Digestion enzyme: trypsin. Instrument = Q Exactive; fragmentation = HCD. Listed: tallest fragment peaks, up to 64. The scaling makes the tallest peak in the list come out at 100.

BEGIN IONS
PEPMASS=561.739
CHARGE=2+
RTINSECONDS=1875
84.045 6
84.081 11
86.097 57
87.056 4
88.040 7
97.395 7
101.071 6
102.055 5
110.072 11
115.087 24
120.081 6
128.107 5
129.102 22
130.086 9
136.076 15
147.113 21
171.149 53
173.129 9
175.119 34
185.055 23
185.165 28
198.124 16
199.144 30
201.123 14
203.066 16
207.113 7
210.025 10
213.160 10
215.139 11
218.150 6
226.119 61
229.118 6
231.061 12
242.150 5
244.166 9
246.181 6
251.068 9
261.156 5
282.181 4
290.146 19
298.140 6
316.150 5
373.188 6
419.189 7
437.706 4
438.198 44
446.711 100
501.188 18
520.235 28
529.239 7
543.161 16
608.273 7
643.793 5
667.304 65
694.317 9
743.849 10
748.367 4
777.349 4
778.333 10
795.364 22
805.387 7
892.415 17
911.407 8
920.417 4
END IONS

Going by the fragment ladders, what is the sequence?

With m/z 561.739 and charge 2+, the precursor has a neutral mass of 1121.463 Da.

y ladder as read from the C-terminus, with water plus a proton (19.018) as the base:
y1 175.119: +156.101 = R
y2 290.146: +115.027 = D
y3 419.189: +129.043 = E
y4 520.235: +101.046 = T
y5 667.304: +147.069 = F
y6 795.364: +128.060 = Q
y7 892.415: +97.051 = P
Interval from the last y ion to the full peptide (MH+): 230.06 = a mass that would fit D + D

Combined: (230.06 Da)PQFTEDR. These steps give only the mass of each gap.

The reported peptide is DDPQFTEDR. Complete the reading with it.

- DD: calculated 230.054, observed 230.06
The whole peptide comes to 1121.463 Da, against 1121.463 measured.

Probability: 99%
Assignments: 446.711 (y7++), 667.304 (y5+), 438.198 (y7-NH3++), 175.119 (y1+), 520.235 (y4+), 795.364 (y6+), 290.146 (y2+), 892.415 (y7+), 203.066 (a2+), 231.061 (b2+), 778.333 (y6-NH3+), 419.189 (y3+), 88.040 (a1+), 373.188 (internal PQF), 120.081 (imm(F)), 84.045 (imm(E-H2O)), 101.071 (imm(Q)), 102.055 (imm(E)), 437.706 (y7-H2O++), 777.349 (y6-H2O+)